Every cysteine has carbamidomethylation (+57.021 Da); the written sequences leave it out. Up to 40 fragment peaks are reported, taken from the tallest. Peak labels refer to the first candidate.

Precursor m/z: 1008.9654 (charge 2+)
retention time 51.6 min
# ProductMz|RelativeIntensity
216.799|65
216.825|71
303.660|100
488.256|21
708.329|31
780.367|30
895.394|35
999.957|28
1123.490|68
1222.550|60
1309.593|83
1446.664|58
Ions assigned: 488.256 -> y4, 708.329 -> b6, 780.367 -> y6, 895.394 -> y7, 999.957 -> parent-H2O²⁺, 1123.490 -> y9, 1222.550 -> y10, 1309.593 -> y11, 1446.664 -> y12
Ranking:
* LEQEAHSVLDDYENQAR: 0.90
Modified residues: none
Elemental formula: C84H129N25O33
Bond coverage: 7 of 16
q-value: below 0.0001
Source protein: Universal stress protein (IGS65_009305, A0AAX1K329)
Position in protein: 60-76
Protein's organism: Streptococcus mutans
Residues the ladder does not order: L1-A5, L9-D10, Y12-E13, N14-R17

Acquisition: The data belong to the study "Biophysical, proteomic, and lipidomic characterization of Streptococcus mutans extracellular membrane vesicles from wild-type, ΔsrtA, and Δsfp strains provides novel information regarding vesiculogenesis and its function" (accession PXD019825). Origin (species): Streptococcus mutans serotype C. Sample conditions: material: cytoplasmic membrane; medium: Terleckyj defined medium; genotype: wild type. Proteolysis: trypsin. Instrument | Q Exactive HF.